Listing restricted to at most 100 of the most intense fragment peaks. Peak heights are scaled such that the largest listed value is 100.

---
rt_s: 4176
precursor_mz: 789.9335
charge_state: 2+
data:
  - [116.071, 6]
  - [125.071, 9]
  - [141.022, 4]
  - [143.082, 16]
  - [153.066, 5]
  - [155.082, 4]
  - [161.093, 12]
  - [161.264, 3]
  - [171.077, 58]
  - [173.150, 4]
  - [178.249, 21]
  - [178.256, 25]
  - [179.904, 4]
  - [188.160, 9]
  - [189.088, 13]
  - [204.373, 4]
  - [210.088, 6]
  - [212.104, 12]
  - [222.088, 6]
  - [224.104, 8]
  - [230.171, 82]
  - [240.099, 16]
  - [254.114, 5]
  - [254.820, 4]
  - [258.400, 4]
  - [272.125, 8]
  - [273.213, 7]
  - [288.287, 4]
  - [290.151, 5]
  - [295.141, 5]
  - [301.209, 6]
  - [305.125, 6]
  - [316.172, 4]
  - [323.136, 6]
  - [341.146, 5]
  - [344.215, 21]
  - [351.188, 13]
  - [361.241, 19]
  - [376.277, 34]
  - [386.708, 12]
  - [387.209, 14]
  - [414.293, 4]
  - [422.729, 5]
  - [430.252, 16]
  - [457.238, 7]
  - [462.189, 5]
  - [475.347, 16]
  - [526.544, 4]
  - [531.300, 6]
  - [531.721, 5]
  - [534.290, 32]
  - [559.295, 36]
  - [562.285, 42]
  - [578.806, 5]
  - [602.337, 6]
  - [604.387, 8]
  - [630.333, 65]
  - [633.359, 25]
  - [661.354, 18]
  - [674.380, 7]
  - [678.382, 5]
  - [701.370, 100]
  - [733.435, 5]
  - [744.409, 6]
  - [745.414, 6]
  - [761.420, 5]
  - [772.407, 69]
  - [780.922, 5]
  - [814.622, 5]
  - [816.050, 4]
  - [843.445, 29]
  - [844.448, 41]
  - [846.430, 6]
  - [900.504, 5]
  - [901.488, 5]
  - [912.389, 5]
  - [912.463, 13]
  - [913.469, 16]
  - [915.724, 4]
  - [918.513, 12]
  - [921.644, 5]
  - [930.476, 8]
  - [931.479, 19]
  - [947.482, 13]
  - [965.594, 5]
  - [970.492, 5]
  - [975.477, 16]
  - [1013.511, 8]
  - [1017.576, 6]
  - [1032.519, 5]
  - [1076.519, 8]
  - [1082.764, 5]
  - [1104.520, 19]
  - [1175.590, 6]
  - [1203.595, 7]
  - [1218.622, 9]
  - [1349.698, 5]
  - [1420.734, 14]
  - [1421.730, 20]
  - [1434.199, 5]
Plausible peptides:
* (tmt)-NW(diox)VQGEEVK(tmt) (0.90)
Modified residues: a TMT 6/10/11-plex tag on the N-terminus, dioxidation on W2 and a TMT 6/10/11-plex tag on K9 | Monoisotopic mass: 1577.8455 Da | Precursor mass error: +4.4 ppm | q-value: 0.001 | Protein match: Aspartate-semialdehyde dehydrogenase (asd, B8FQZ0) | Species: Desulfitobacterium hafniense | Stretches of unproven order: Q4-G5
Fragment annotation: 230.17 is intact tag; 344.22 is b1; 376.28 is y1; 475.35 is y2; 534.29 is a2; 562.29 is b2; 604.39 is y3; 633.36 is a3; 661.35 is b3; 733.44 is y4; 780.92 is p-H2O++; 846.43 is b5; 900.50 is y6-H2O; 901.49 is y6-NH3; 918.51 is y6; 947.48 is a6; 975.48 is b6; 1017.58 is y7; 1076.52 is a7; 1104.52 is b7; 1175.59 is a8; 1203.60 is b8; 1218.62 is y8-NH3

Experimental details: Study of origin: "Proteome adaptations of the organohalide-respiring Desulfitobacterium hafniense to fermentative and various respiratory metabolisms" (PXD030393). In terms of species, the sample is from Desulfitobacterium hafniense DCB-2. For digestion, trypsin was used. The instrument in this experiment was Orbitrap Fusion Lumos; ions were fragmented by HCD.